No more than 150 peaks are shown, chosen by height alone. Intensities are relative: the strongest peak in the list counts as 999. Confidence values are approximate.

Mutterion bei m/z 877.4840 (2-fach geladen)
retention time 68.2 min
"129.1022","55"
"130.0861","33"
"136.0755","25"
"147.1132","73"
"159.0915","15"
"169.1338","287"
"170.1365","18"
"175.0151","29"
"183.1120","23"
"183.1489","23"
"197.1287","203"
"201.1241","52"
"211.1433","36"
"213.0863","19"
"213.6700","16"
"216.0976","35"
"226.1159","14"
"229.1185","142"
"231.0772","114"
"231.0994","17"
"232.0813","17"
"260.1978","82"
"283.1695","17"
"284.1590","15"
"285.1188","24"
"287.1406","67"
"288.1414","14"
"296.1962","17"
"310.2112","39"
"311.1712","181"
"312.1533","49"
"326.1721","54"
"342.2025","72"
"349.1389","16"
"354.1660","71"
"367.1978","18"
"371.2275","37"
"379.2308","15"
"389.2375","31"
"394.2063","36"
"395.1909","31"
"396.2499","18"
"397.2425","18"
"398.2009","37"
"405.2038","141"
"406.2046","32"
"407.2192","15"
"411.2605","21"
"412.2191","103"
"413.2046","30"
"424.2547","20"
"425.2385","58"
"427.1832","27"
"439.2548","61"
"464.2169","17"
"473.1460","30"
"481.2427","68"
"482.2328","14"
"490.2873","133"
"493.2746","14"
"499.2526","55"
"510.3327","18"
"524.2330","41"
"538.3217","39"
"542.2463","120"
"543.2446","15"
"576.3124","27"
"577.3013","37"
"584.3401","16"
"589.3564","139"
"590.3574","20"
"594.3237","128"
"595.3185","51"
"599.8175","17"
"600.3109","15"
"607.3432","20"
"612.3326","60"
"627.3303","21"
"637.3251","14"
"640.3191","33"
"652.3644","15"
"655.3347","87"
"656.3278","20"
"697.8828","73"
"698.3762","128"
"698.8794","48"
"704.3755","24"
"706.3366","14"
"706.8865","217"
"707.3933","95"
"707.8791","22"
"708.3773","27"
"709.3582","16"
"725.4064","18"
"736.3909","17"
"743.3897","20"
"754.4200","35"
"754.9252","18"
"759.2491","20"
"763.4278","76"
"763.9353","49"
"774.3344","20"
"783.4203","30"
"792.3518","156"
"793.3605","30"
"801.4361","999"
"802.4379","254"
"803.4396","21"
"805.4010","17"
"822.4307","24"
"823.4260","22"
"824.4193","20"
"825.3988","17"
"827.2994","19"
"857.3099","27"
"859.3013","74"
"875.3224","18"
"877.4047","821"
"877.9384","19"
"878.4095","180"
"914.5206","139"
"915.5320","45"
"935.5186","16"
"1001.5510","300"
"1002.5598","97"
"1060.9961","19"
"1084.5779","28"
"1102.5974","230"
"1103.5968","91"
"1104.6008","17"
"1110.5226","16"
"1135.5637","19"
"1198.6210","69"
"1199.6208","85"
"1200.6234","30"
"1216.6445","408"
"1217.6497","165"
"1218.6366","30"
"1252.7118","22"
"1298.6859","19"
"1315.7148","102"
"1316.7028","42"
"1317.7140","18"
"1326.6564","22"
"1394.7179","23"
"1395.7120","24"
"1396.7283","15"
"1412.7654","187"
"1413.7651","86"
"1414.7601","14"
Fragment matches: y7 801.44, y11 1216.64, y9 1001.55, internal PV-CO 169.13, y7 isotope 802.44, y10 1102.60, y13++ 706.89, internal PV 197.13, y13 1412.77, internal PVN 311.17, y11 isotope 1217.65, b2 229.12, y8 914.52, y5 589.36, y4 490.29, y13-NH3++ 698.38, internal PN(deam)VTE 542.25, internal PVNT 412.22, y12 1315.71, y9 isotope 1002.56, y13++ isotope 707.39, y10 isotope 1103.60, internal PN(deam)VTEI 655.33, y13 isotope 1413.77, y11-NH3 1199.62, y2 260.20, y14++ 763.43, y1 147.11, y13-H2O++ 697.88, b3 342.20, b4 439.25, internal PVNTSI 612.33, internal DLPV 425.24, y1-H2O 129.10, internal PVNTS 499.25, internal DLP 326.17, a2 201.12, y14++ isotope 763.94, internal PN(deam)V 312.15, y13-NH3++ isotope 698.88, y8 isotope 915.53, internal LPV 310.21, b5 538.32, y3-H2O 371.23, internal LP 211.14, y14-H2O++ 754.42, internal NT 216.10, y1-NH3 130.09, y3 389.24, internal SIPN(deam) 413.20, y11-NH3 isotope 1200.62, y7-H2O 783.42, b8-H2O 822.43, internal LP-CO 183.15, y7 2nd isotope 803.44, a4 411.26, y5 isotope 590.36, internal LPVN 424.25, internal PN(deam) 213.09, y12-NH3 1298.69, a5 510.33, y14-H2O++ isotope 754.93, internal PV-CO isotope 170.14, internal TE 231.10, b7-NH3 736.39, y11-H2O++ 599.82, y10 2nd isotope 1104.60, b9-H2O 935.52, internal PN(deam)VTE isotope 543.24, y11-NH3++ 600.31, b6 652.36, y13 2nd isotope 1414.76
Proposed peptides:
  LDLPVNTSIPN(deam)VTEIK	0.99
Mods: deamidation on N11
Elemental formula: C78H132N18O27
Monoisotopic mass: 1752.9509 Da
Error: +1.4 ppm
Intensity explained: 66%
Bond coverage: 13 of 15

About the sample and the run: The sample under study is from Cricetulus griseus. The sample: strain: CHO cells; material: cells; extract: cell surface capture N-glycopeptides (biotin hydrazide, streptavidin, PNGaseF release). Proteolytic enzyme: trypsin. Instrument | Q Exactive HF-X.